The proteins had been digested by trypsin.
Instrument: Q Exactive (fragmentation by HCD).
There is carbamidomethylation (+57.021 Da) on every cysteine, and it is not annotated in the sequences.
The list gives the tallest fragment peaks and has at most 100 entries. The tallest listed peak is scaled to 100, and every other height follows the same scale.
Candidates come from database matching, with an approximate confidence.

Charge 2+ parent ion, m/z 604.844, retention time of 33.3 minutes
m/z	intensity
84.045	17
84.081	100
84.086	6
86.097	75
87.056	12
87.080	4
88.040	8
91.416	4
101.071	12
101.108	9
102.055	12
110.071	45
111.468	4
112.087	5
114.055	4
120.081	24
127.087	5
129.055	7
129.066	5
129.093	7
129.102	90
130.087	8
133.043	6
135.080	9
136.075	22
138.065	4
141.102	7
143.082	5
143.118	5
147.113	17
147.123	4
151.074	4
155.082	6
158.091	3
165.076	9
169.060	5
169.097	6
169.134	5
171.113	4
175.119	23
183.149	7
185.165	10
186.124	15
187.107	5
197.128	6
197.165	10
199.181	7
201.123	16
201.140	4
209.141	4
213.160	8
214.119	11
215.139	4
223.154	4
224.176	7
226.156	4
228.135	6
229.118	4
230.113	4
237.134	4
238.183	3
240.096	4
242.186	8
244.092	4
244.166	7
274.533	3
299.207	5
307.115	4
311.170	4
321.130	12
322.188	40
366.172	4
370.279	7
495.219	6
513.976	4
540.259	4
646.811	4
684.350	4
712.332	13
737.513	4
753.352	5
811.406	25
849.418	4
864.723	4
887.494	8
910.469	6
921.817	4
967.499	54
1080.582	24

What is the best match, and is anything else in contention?
KLGVVFQDFR (0.99)

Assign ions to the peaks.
{"immonium K-NH3": 84.081, "immonium L/I": 86.097, "y8": 967.499, "y2": 322.188, "y6": 811.406, "immonium F": 120.081, "y9": 1080.582, "y1": 175.119, "immonium Q-NH3": 84.045, "y5": 712.332, "immonium Q": 101.071, "a1": 101.108, "b2": 242.186, "immonium D": 88.040, "b8": 887.494, "b2-H2O": 224.176, "y7": 910.469, "immonium R-NH3": 112.087, "b3": 299.207, "y1-NH3": 158.091}

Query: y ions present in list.
y1, y2, y5, y6, y7, y8 and y9.

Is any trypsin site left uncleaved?
1 in total, after K1.